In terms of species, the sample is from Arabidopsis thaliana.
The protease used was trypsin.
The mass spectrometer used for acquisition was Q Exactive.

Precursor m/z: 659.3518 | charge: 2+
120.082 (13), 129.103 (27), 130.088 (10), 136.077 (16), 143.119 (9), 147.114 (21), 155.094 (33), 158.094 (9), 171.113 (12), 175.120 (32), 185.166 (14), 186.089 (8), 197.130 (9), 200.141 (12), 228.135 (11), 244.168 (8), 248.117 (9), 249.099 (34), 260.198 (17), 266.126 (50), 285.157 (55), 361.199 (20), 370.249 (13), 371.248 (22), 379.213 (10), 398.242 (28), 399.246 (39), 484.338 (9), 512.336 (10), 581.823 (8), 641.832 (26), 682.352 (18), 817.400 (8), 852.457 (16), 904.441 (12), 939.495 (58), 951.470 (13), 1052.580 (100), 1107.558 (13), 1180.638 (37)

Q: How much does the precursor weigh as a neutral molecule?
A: That works out to 1316.689 Da: (m/z − 1.00728) × 2.

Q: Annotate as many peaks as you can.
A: 175.120 = y1, 682.352 = y6, 852.457 = y8, 939.495 = y9, 1052.580 = y10, 1180.638 = y11, 266.126 = b2, 379.213 = b3, 158.094 = y1-17, 581.823 = y11-18(2+), 248.117 = b2-18, 249.099 = b2-17, 361.199 = b3-18, 143.119 = int. GL-28, 171.113 = int. GL, 136.077 = imm. Y

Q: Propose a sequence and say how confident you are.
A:
1) HQISGLSSLGYR 0.99

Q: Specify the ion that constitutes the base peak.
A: Peak at m/z 1052.580, assigned y10: the last 10 residues (ISGLSSLGYR), charge 1+.

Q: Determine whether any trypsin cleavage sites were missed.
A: Missed sites: 0.